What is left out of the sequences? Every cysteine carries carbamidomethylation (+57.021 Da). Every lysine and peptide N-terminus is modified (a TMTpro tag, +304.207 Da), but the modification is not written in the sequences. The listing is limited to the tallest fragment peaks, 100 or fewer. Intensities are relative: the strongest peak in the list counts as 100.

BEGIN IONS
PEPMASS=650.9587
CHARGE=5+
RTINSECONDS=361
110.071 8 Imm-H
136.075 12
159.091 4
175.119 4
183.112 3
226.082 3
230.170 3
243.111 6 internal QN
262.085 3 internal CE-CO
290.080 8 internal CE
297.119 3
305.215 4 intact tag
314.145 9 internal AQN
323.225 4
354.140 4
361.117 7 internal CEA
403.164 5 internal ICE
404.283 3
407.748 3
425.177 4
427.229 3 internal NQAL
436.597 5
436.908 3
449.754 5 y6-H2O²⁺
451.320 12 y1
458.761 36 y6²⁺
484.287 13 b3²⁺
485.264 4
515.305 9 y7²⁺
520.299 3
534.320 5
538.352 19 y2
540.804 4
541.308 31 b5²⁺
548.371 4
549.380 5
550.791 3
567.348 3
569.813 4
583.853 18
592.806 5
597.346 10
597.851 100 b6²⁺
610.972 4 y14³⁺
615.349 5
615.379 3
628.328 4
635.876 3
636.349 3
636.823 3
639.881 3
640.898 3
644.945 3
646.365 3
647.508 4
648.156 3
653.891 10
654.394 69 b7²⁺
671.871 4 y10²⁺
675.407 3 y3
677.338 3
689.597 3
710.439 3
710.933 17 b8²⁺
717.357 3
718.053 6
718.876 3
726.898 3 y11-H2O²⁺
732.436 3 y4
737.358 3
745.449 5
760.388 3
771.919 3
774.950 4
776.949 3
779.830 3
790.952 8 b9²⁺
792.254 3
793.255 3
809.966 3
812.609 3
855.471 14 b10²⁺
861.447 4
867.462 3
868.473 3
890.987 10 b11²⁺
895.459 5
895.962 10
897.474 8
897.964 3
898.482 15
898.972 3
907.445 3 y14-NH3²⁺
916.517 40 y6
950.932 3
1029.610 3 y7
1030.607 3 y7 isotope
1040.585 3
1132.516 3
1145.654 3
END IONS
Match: KDDGGIIICEAQNQALPSGHSK (99%)
PTMs: only the fixed ones | Formula: C121[13C]21H235N33[15N]6O44S | Calculated mass: 3249.7597 Da | Precursor error: -0.8 ppm | Cleavages seen: 15 of 21 | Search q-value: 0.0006 | Protein match: Cell adhesion molecule 4 (CADM4, Q8NFZ8) | Residues: 191-212 | Species: Homo sapiens | Measured neutral mass: 3249.757 Da | Order taken from the database: K1-D3, N13-A15, P17-S18

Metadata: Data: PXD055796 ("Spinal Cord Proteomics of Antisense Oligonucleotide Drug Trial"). Sample origin: Homo sapiens. Sample details: run type: fraction series; material: spinal cord tissue; extract: high-pH reversed-phase peptide fraction; fraction: 87. Proteins were cut into peptides with trypsin. Tandem mass spectra were obtained on Orbitrap Astral by means of HCD fragmentation.